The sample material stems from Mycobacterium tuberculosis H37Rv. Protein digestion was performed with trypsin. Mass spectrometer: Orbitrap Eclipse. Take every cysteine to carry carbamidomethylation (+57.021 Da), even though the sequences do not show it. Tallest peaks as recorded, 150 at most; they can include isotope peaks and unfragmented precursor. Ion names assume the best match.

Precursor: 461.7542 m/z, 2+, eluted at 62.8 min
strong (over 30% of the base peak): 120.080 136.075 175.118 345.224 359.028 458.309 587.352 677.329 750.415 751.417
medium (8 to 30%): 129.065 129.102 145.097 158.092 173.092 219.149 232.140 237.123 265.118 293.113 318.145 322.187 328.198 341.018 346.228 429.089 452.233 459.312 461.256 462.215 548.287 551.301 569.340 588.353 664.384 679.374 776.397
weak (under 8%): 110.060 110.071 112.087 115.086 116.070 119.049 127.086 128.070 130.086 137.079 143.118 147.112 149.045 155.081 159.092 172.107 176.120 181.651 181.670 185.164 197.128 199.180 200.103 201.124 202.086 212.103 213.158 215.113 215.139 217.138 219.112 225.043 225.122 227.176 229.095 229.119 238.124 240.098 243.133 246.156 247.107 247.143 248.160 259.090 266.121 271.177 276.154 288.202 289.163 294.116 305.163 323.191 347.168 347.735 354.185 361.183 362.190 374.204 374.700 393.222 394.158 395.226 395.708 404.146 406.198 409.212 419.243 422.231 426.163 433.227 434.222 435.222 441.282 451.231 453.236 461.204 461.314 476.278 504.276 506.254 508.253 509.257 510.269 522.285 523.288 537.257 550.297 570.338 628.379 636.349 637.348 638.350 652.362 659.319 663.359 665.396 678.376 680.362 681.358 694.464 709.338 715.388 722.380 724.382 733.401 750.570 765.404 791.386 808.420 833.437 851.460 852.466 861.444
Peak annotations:
175.118 y1 +R
232.140 y2 +G
345.224 y3 +L
458.309 y4 +L
587.352 y5 +E
750.415 y6 +Y
851.460 y7 +T
173.092 b2 +AT
158.092 y1-NH3
215.113 y2-NH3
328.198 y3-NH3
441.282 y4-NH3
569.340 y5-H2O
155.081 b2-H2O
318.145 b3-H2O
145.097 a2
199.180 internal-LL-CO
215.139 internal-EL-CO
225.122 internal-EL-H2O
227.176 internal-LL
237.123 internal-TY-CO
243.133 internal-EL
247.107 internal-TY-H2O
265.118 internal-TY
293.113 internal-YE
394.158 internal-TYE
406.198 internal-YEL
112.087 immonium R-NH3
136.075 immonium Y
137.079 immonium Y iso1
176.120 y1 iso1
238.124 internal-TY-CO iso1
266.121 internal-TY iso1
294.116 internal-YE iso1
346.228 y3 iso1
459.312 y4 iso1
570.338 y5-H2O iso1
588.353 y5 iso1
751.417 y6 iso1
852.466 y7 iso1
ID: ATYELLGR
Confidence: confident, 99%
PTMs: none
Theoretical neutral mass: 921.4920 Da
Precursor error: +2.0 ppm
Matched intensity: 58%
Bond coverage: 7 of 7
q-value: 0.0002
Protein: DNA polymerase III subunit alpha (dnaE1, P9WNT7)
Position in protein: 623-630
Organism: Mycobacterium tuberculosis
Measured neutral mass: 921.494 Da
Order not fixed by the main ion series: none
Likely also present: FVEEMIR/2 at m/z 462.24, with b2 247.143, y2 288.202, y3 419.243, y4 548.287, y5 677.329, y6 776.397